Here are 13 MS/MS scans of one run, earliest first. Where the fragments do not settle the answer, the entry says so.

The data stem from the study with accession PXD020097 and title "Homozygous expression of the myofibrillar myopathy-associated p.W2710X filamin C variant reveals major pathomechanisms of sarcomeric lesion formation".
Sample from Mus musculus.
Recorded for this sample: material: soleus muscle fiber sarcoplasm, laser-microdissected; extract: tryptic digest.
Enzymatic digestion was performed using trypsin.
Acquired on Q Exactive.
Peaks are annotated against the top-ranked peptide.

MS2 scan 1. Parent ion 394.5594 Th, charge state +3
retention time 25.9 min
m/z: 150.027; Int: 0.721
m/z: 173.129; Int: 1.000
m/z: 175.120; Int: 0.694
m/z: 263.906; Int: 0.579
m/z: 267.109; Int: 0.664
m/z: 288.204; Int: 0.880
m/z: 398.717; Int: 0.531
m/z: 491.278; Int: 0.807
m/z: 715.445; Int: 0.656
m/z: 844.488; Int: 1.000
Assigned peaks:
a2	173.129
y1	175.120
int. HE	267.109
y2	288.204
y7^2+	491.278
y5	715.445
y6	844.488
Assignment: SIHELEK(+57.02)IR, probability 40%; alternatively SIHELE(+57.02)KIR, probability 35%
Localization is not certain.

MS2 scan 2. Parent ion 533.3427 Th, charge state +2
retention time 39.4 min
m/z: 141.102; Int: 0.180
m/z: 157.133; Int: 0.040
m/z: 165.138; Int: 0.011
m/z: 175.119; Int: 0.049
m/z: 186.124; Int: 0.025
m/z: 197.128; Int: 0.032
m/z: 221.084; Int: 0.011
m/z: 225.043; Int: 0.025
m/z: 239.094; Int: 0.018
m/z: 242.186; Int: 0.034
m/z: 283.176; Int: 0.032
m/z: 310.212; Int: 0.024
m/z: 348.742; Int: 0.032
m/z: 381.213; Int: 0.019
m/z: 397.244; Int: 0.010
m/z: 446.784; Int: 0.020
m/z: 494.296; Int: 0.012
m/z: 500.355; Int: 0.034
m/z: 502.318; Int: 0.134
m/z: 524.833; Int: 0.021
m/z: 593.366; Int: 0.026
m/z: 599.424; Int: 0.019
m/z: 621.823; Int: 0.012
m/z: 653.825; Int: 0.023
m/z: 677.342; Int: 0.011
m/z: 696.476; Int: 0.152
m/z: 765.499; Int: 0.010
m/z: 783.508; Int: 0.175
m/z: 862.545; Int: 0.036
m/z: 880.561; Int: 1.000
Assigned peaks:
y1	175.119
b1	186.124
int. PV	197.128
b2	283.176
int. PVL	310.212
y6^2+	348.742
int. PSPV	381.213
int. SPVL	397.244
int. PSPVL	494.296
y4	500.355
precursor-17^2+	524.833
int. PSPVLV	593.366
y5	599.424
y6	696.476
y7-18	765.499
y7	783.508
y8-18	862.545
y8	880.561
Assignment: (+57.02)-KPSPVLVLR, probability 75%; alternatively K(+57.02)PSPVLVLR, probability 15%
Localization is not certain.

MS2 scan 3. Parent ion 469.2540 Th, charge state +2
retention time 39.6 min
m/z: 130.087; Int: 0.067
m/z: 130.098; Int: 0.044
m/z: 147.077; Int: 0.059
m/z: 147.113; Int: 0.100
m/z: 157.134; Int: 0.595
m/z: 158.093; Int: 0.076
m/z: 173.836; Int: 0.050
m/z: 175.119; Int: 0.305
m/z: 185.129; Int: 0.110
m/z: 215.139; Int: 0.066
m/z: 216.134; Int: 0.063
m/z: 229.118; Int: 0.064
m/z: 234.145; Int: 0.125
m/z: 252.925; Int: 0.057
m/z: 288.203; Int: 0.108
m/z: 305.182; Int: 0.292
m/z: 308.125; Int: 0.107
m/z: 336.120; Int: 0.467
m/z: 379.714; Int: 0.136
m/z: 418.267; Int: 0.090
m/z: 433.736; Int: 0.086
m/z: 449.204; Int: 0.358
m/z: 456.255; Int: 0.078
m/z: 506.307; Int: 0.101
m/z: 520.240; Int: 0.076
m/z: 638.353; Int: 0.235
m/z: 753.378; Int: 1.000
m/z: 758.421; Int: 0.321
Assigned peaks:
y1-17	130.087
y1	147.113
a2	157.134
b2	185.129
y2-18	216.134
y2	234.145
y3	305.182
int. D(+57.02)Y-28	308.125
int. D(+57.02)Y	336.120
y4	418.267
y7^2+	433.736
int. LD(+57.02)Y	449.204
b4	520.240
y6	753.378
Assignment: ALD(+57.02)YIASK, probability 30%

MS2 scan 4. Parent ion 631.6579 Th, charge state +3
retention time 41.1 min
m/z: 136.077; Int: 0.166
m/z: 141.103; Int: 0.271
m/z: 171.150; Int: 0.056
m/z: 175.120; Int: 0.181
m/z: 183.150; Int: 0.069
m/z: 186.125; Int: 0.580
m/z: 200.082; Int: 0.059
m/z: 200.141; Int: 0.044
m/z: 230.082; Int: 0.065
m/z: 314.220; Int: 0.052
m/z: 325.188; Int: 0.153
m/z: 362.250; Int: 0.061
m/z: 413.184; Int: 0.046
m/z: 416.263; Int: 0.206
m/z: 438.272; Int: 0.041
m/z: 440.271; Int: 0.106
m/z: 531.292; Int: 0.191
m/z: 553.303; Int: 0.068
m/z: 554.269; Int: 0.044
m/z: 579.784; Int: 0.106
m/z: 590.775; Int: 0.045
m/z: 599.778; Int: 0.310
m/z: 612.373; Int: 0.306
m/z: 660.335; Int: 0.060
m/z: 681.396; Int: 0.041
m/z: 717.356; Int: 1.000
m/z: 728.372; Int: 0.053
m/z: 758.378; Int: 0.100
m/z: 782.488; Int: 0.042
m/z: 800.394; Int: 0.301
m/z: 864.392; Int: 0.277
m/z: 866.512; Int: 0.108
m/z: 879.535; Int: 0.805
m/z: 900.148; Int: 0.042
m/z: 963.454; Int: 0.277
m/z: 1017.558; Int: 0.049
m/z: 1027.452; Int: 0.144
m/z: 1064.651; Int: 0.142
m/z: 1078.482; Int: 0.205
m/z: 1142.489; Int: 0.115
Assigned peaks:
immonium Y	136.077
y1	175.120
b1	186.125
b2	314.220
int. PLN	325.188
y3	416.263
int. PLNI	438.272
y4	531.292
int. PLNID	553.303
y5	660.335
y6	717.356
y7-64	800.394
y7	864.392
b7	866.512
y8-64	963.454
y8	1027.452
y9-64	1078.482
y9	1142.489
Assignment: (+57.02)-KKPLNIDYM(+15.99)GEDQLR, probability 80%; alternatively K(+57.02)KPLNIDYM(+15.99)GEDQLR, probability 10%
Localization is not certain.

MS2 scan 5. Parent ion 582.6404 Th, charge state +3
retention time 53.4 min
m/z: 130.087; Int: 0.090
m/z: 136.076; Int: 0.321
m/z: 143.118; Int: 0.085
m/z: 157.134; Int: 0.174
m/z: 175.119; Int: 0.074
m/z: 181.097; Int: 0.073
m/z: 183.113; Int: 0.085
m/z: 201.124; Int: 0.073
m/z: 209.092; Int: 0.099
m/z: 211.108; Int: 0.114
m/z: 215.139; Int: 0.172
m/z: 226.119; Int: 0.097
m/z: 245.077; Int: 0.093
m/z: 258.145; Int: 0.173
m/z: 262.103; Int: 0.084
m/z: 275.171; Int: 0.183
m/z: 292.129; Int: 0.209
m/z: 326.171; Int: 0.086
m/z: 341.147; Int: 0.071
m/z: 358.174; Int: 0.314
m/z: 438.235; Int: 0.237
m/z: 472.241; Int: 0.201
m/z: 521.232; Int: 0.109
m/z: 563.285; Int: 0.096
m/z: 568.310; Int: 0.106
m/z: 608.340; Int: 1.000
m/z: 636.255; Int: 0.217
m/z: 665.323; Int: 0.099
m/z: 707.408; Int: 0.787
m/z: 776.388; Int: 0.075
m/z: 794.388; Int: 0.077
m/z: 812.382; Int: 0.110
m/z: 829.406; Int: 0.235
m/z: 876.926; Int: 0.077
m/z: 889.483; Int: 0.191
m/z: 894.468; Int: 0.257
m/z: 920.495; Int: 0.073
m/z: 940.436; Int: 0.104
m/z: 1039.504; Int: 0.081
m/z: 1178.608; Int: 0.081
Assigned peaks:
y1-17	130.087
immonium Y	136.076
y3-17^2+	211.108
b2-17	226.119
y2-17	258.145
y2	275.171
int. YQ	292.129
int. DPL	326.171
b3-17	341.147
b3	358.174
y3	438.235
b5	568.310
y5	608.340
b6-17	665.323
y6	707.408
b8	940.436
b9	1039.504
y10	1178.608
Assignment: NKDPLNET(+27.99)VVGLYQK, probability 85%

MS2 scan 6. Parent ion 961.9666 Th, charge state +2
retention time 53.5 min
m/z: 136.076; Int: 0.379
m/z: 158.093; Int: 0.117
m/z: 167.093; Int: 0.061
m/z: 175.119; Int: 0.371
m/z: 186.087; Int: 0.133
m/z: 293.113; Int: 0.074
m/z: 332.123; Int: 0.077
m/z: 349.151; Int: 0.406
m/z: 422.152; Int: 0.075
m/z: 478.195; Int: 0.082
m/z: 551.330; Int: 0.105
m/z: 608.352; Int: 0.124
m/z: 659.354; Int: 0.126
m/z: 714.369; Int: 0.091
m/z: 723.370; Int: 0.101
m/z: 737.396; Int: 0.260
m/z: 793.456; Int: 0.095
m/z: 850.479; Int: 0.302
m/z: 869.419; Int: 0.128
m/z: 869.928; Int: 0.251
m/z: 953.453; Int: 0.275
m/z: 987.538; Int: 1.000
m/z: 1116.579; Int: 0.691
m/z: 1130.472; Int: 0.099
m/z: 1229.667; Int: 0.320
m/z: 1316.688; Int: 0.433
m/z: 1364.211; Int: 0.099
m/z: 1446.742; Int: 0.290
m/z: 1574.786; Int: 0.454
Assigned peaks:
immonium Y	136.076
a2	158.093
y1	175.119
b2	186.087
int. YE	293.113
b3-17	332.123
b3	349.151
b4	478.195
y4	608.352
y11-18^2+	714.369
y11^2+	723.370
y5	737.396
y6	850.479
y13^2+	869.419
y13^2+ 13C	869.928
precursor-17^2+	953.453
y7	987.538
y8	1116.579
y9	1229.667
y10	1316.688
y12	1574.786
Assignment: NAYEESLEHLETFK(+57.02)R, probability 45%; alternatively NAYEESLEHLE(+57.02)TFKR, probability 20%
Localization is not certain.

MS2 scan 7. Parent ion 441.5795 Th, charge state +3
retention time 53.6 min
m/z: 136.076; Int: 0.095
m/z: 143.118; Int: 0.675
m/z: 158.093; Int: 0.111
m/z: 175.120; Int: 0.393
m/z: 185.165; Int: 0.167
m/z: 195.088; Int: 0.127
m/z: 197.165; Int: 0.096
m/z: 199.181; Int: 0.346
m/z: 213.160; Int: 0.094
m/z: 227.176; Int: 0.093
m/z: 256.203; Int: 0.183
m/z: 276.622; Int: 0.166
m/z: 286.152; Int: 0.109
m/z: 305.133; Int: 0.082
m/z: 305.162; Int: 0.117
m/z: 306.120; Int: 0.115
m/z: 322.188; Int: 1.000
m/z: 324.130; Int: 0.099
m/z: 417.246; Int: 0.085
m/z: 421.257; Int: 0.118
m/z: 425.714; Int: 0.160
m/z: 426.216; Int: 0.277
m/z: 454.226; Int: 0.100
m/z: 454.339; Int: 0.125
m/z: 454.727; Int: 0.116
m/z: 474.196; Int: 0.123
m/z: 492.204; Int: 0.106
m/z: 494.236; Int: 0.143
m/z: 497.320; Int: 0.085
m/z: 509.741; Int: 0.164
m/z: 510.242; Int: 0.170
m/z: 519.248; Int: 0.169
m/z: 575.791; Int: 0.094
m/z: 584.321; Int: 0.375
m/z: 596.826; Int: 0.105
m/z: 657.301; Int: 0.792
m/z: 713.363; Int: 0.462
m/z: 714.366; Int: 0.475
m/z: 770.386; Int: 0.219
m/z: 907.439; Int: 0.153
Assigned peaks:
y1-17	158.093
y1	175.120
y4-18^2+	276.622
y2-18	286.152
y5-18^2+	305.133
y3	417.246
b4	454.339
Assignment: KLVILEGELER and an aluminium ion in place of three protons (+23.958 Da), position not fixed by the fragments, probability 25%

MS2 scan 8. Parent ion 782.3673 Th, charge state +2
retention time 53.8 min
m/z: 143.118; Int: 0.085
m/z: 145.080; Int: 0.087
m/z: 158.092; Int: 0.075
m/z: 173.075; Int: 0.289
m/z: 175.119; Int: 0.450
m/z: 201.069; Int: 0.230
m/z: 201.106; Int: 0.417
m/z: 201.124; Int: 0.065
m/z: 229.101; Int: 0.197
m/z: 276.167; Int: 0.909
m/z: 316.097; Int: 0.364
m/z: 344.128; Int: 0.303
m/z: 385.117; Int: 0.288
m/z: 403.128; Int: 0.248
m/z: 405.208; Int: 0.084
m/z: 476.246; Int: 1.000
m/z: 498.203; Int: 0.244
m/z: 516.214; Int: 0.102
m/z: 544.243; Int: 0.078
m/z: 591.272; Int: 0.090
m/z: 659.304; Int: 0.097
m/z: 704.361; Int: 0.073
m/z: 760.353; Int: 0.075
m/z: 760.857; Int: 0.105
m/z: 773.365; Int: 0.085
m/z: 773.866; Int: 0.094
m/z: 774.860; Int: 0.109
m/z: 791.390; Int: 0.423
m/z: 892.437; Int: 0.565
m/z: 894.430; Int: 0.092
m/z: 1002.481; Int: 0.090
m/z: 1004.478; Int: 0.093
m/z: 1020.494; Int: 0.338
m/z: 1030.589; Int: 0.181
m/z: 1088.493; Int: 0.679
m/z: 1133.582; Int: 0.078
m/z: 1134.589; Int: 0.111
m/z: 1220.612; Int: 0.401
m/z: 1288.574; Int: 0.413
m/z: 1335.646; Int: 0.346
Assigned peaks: none
Assignment: no peptide assigned

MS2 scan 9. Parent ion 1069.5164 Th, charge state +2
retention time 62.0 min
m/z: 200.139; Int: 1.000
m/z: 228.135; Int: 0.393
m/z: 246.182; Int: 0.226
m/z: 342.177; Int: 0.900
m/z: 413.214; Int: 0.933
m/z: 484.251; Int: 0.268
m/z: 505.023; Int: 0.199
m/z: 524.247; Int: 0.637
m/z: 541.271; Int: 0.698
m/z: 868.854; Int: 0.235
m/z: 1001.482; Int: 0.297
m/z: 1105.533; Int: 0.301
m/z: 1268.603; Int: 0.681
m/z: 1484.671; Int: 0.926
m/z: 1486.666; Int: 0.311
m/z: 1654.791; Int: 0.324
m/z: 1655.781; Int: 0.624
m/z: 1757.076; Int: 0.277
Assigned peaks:
a2	200.139
b2	228.135
y2	246.182
b3	342.177
b4	413.214
b5	484.251
b6-17	524.247
b6	541.271
y9-17	1001.482
y10	1105.533
y11	1268.603
y13	1484.671
y15	1654.791
y15 13C	1655.781
Assignment: (+57.02)-AVNAAGLSEYSQDSEAIEVK, probability 40%

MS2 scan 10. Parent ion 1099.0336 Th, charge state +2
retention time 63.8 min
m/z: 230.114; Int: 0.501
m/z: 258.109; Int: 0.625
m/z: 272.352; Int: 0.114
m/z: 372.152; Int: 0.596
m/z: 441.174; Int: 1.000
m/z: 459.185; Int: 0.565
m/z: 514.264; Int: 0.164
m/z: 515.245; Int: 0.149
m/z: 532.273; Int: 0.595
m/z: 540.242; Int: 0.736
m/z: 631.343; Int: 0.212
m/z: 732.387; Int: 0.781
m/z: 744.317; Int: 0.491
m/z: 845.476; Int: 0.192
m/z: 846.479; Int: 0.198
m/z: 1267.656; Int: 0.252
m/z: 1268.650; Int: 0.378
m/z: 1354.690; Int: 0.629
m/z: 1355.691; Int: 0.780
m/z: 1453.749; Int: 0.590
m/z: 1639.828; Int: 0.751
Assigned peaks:
a2	230.114
b2	258.109
b3	372.152
b4-18	441.174
b4	459.185
y4-18	514.264
y4-17	515.245
y4	532.273
b5-18	540.242
y5	631.343
y6	732.387
b7	744.317
y7	845.476
y7 13C	846.479
y11	1267.656
y11 13C	1268.650
y12	1354.690
y12 13C	1355.691
y13	1453.749
y15	1639.828
Assignment: (+57.02)-AENSVGEVSSSTFLTVQEQK, probability 75%

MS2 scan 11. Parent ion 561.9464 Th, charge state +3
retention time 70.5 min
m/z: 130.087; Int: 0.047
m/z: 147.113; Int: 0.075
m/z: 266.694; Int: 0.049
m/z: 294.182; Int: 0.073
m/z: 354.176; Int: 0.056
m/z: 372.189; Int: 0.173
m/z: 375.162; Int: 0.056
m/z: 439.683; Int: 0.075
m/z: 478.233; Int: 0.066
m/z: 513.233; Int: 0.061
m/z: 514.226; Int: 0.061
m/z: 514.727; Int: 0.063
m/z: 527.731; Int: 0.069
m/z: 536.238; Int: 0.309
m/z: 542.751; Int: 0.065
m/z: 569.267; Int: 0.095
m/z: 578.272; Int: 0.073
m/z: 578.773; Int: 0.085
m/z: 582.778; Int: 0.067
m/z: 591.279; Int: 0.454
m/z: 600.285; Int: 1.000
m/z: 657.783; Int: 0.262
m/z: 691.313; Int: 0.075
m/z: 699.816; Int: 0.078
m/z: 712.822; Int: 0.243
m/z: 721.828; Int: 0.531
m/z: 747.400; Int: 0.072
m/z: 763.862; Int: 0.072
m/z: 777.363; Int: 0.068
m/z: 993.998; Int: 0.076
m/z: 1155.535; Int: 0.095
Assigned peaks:
y1-17	130.087
y1	147.113
y2	294.182
int. KGAD	372.189
b7^2+	375.162
b8^2+	439.683
y9-18^2+	542.751
y10-18^2+	591.279
y10^2+	600.285
y13-18^2+	712.822
y13^2+	721.828
y14-17^2+	777.363
Assignment: LKGADPEETILNAFK and a calcium ion in place of two protons (+37.947 Da), position not fixed by the fragments, probability 40%

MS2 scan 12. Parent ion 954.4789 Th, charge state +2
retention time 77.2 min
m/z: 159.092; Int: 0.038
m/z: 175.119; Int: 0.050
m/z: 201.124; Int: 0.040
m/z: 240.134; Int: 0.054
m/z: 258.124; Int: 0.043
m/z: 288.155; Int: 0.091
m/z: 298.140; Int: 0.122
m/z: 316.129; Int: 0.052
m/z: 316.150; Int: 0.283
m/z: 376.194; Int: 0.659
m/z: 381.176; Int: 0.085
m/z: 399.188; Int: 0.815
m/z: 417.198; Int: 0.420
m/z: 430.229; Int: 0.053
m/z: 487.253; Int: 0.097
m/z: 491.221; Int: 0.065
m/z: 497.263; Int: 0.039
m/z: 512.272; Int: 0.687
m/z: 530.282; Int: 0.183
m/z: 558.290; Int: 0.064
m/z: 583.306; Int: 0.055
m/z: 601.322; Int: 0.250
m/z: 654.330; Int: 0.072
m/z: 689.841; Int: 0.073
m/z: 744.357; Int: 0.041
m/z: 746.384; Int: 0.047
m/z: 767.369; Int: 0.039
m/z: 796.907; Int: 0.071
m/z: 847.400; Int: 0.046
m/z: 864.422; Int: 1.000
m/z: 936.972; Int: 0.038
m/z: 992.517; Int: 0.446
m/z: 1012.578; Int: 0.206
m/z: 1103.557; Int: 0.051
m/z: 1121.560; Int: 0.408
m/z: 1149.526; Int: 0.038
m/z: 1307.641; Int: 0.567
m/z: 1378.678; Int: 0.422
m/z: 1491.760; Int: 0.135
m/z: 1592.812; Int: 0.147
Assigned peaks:
immonium W	159.092
y1	175.119
int. TV	201.124
int. AW	258.124
a3	288.155
b3-18	298.140
int. WE	316.129
b3	316.150
y4	376.194
b4-18	399.188
b4	417.198
y5	491.221
b5-18	512.272
b5	530.282
b6-18	583.306
b6	601.322
y12^2+	689.841
y13^2+	746.384
y7	767.369
y14^2+	796.907
y8-17	847.400
y8	864.422
y9	992.517
y10-18	1103.557
y10	1121.560
y11	1307.641
y12	1378.678
y13	1491.760
y14	1592.812
Assignment: (+27.99)-STVTLAWEKPLYDGGSR, probability 80%; alternatively S(+27.99)TVTLAWEKPLYDGGSR, probability 5%
Localization is not certain.

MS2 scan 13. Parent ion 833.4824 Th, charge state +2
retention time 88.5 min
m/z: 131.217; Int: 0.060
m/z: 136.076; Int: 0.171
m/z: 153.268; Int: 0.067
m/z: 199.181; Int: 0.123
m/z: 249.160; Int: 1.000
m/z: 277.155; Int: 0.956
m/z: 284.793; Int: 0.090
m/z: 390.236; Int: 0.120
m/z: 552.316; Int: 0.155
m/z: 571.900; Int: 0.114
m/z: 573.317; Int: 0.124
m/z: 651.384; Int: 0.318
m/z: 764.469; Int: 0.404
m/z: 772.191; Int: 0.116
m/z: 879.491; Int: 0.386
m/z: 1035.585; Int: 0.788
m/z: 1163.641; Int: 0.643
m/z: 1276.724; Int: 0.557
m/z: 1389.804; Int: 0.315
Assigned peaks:
immonium Y	136.076
a2	249.160
b2	277.155
b3	390.236
y4	552.316
y9-18^2+	573.317
y5	651.384
y6	764.469
y7	879.491
y8	1035.585
y9	1163.641
y10	1276.724
y11	1389.804
Assignment: YIILQK(+27.99)DLVYTLR, probability 90%